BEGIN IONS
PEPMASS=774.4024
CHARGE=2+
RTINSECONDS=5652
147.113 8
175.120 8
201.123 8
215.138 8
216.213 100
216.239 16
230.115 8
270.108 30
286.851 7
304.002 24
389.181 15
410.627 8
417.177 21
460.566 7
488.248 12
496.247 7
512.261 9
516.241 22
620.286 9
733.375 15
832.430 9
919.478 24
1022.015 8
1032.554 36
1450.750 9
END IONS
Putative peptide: PGDFVLSVLTNEEK
Conf.: confident
Alternatives: none found
Mods: none; Chemical formula: C69H110N16O24; Calculated mass: 1546.7879 Da; Error: +1.5 ppm; Share of listed intensity explained: 53%; Bonds covered: 9 of 13; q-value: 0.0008; Protein: Tyrosine-protein phosphatase non-receptor type 11b isoform X1 (ptpn11b, A0AC58IJ70); Stretches of unproven order: G2-D3, T10-E13
Interpreted peaks: 147.113 y1; 620.286 y5; 733.375 y6; 832.430 y7; 919.478 y8; 1032.554 y9; 1450.750 y13; 270.108 b3; 417.177 b4; 516.241 b5; 389.181 a4; 488.248 a5; 201.123 internal LS; 215.138 internal LT

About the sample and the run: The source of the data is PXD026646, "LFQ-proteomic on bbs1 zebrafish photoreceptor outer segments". In terms of species, the sample is from Danio rerio. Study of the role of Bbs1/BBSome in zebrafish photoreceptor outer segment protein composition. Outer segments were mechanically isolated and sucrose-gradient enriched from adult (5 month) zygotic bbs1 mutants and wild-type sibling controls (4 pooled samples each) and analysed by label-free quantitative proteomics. Experimental condition: material: photoreceptor outer segments (retina); genotype: bbs1 knockout; time: adult, 5 months; extract: sucrose gradient enriched outer segments. For digestion, trypsin was used. The peptide ions were fragmented by HCD; the mass spectrometer was Q Exactive HF.